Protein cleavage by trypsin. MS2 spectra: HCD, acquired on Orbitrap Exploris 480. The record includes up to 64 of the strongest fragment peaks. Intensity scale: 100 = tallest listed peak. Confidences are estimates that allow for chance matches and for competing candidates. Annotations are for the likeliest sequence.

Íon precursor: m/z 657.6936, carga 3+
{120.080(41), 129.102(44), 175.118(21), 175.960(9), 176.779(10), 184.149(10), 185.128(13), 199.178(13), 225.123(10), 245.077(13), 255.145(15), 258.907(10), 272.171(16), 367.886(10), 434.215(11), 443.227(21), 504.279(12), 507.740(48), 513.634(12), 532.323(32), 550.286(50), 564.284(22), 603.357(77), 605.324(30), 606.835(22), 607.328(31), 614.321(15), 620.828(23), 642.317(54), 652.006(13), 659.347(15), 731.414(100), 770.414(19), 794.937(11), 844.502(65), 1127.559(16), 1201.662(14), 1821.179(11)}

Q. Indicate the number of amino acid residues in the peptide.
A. Its length is 16 residues.

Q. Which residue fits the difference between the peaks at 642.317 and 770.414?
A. A difference of 128.097 is observed; it matches lysine (K), residue mass 128.095.

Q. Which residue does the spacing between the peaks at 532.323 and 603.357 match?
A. Delta = 71.034; match: alanine (A) (residue mass 71.037).

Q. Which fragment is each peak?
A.
mz,ion
175.118,y1
272.171,y2
532.323,y4
603.357,y5
731.414,y6
844.502,y7
1201.662,y10
642.317,b5
770.414,b6
443.227,b7 2+
507.740,b8 2+
1127.559,b9
564.284,b9 2+
620.828,b10 2+
255.145,y2-NH3
434.215,b7-H2O 2+
614.321,a5
652.006,prec-NH3 3+
245.077,internal DE
120.080,imm(F)

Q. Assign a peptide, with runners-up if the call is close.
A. ERDQIKDEIIQAFLPR - 0.99

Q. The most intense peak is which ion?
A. Assignment for m/z 731.414: y6, i.e. the last 6 residues (QAFLPR), charge 1+.

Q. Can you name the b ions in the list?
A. b5, b6, b7, b8, b9 and b10.

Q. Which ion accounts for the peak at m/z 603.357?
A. That's y5 at m/z 603.357, in other words the last 5 residues (AFLPR), charge 1+.